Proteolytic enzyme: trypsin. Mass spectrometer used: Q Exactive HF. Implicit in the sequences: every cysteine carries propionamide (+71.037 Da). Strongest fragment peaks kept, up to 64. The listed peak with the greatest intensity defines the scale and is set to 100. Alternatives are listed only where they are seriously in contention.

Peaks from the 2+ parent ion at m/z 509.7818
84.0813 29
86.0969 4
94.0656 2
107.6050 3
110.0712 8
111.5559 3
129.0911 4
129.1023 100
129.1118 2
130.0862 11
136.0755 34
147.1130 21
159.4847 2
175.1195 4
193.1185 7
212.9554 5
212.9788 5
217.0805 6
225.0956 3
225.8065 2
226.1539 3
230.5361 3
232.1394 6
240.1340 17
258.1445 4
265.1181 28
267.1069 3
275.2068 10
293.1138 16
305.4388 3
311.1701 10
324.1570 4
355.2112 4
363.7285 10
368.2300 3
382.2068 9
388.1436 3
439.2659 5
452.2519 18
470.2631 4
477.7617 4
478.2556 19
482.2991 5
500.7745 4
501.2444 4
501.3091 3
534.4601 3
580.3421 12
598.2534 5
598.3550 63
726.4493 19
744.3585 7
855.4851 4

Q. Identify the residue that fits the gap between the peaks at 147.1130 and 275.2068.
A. The separation is 128.0938, consistent with lysine (K) at residue mass 128.0950.

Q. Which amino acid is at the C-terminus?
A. Lysine, written K.

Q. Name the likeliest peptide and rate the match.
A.
  YEKPPEKK: almost certain

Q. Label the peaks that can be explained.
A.
84.08  Imm-K-NH3
129.10  y1-H2O
130.09  y1-NH3
136.08  Imm-Y
147.11  y1
226.15  int(KP)
240.13  int(EK-H2O)
258.14  int(EK)
265.12  a2
275.21  y2
293.11  b2
324.16  int(PPE)
355.21  y6-NH3^2
363.73  y6^2
452.25  int(EKPP)
500.77  precursor-H2O^2
501.31  y4
580.34  y5-H2O
598.36  y5
726.45  y6
744.36  b6
855.49  y7

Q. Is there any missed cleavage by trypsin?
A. 1; cleavage was missed after K7.

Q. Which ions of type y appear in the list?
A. y1, y2, y4, y5, y6 and y7.